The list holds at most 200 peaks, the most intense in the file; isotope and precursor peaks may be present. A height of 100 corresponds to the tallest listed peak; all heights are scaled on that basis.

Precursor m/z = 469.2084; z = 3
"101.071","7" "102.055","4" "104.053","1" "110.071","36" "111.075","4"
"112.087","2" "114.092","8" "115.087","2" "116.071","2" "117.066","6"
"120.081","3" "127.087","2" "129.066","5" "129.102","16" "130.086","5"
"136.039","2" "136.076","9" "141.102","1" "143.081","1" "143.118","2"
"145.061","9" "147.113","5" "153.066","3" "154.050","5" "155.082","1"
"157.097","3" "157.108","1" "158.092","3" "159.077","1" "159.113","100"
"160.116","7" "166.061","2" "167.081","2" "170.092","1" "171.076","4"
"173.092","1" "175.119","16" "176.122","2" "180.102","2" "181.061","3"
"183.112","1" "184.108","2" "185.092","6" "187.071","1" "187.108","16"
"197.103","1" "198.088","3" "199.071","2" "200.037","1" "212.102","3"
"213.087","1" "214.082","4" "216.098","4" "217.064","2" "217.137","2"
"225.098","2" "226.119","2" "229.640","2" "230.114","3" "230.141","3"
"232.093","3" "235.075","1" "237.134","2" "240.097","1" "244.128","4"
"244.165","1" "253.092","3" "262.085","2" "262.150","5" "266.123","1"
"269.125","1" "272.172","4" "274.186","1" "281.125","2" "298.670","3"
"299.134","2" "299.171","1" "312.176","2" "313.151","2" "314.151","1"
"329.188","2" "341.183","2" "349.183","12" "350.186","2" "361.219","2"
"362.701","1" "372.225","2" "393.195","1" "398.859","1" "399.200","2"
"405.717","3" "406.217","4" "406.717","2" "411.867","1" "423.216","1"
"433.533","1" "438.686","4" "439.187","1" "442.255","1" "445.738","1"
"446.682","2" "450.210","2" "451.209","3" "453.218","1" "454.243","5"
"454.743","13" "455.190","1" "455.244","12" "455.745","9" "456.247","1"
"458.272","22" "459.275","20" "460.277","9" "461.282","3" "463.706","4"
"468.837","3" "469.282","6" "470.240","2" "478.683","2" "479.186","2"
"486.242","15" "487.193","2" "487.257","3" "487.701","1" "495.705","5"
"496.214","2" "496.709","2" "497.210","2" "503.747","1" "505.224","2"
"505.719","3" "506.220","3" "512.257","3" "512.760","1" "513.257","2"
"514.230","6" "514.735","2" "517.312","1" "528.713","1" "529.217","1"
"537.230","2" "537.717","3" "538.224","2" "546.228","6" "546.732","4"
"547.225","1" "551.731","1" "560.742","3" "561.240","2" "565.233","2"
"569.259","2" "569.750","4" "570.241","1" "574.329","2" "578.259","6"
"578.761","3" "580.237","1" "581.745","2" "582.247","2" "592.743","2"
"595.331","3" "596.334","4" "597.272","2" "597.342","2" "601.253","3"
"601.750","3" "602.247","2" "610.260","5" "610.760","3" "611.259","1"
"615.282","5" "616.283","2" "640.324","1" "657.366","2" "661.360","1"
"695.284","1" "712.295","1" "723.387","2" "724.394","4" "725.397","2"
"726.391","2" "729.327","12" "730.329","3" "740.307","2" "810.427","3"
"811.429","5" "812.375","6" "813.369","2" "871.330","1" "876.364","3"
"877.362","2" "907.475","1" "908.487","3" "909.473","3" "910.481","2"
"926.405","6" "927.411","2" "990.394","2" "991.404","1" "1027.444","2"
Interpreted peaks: 101.07 [int. GA-CO], 102.06 [imm(E)], 104.05 [imm(M)], 110.07 [imm(H)], 111.08 [imm(H) 13C], 112.09 [imm(R-NH3)], 129.07 [int. GA], 129.10 [int. VG-CO], 155.08 [int. AT-H2O], 157.10 [int. VG], 157.11 [y1-H2O], 158.09 [y1-NH3], 159.11 [a2], 160.12 [a2 13C], 173.09 [int. AT], 175.12 [y1], 176.12 [y1 13C], 187.11 [b2], 197.10 [int. HS-CO], 198.09 [int. TN-H2O], 212.10 [int. GAT-H2O], 216.10 [int. TN], 225.10 [int. HS], 226.12 [b3-H2O], 230.11 [int. GAT], 244.13 [b3], 262.09 [int. NM(+15.99)], 262.15 [y2], 349.18 [y3], 350.19 [y3 13C], 438.69 [y7^2+], 439.19 [y7^2+ 13C], 463.71 [y8-CH4SO^2+], 486.24 [y4], 487.19 [y8-NH3^2+], 495.71 [y8^2+], 514.23 [y9-CH4SO^2+], 514.74 [y9-CH4SO^2+ 13C], 529.22 [b10^2+], 537.23 [y9-H2O^2+], 537.72 [y9-NH3^2+], 538.22 [y9-NH3^2+ 13C], 546.23 [y9^2+], 546.73 [y9^2+ 13C], 578.26 [y11-CH4SO^2+], 578.76 [y11-CH4SO^2+ 13C], 581.75 [y10^2+], 582.25 [y10^2+ 13C], 597.27 [y5-H2O], 601.25 [y11-H2O^2+], 601.75 [y11-H2O^2+ 13C], 602.25 [y11-H2O^2+ 13C2], 610.26 [y11^2+], 610.76 [y11^2+ 13C], 611.26 [y11^2+ 13C2], 615.28 [y5], 616.28 [y5 13C], 712.30 [y6-NH3], 729.33 [y6], 730.33 [y6 13C], 876.36 [y7], 877.36 [y7 13C], 926.41 [y8-CH4SO], 927.41 [y8-CH4SO 13C], 990.39 [y8], 991.40 [y8 13C]
Sequences that fit:
* SVGATNM(+15.99)NEHSSR: 0.99
PTMs: oxidation on M7 | Formula: C53H88N20O23S | Calculated mass: 1404.6052 Da | Error: -1.3 ppm | Backbone bonds with an ion: 11 of 12 | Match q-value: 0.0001

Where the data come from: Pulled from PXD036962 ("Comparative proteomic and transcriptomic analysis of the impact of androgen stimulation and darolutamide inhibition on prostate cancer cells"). Material from Homo sapiens was analysed. Experimental condition: strain: VCaP; material: prostate cancer cell line. The protease used was trypsin. Fragmentation: HCD; instrument: Q Exactive Plus.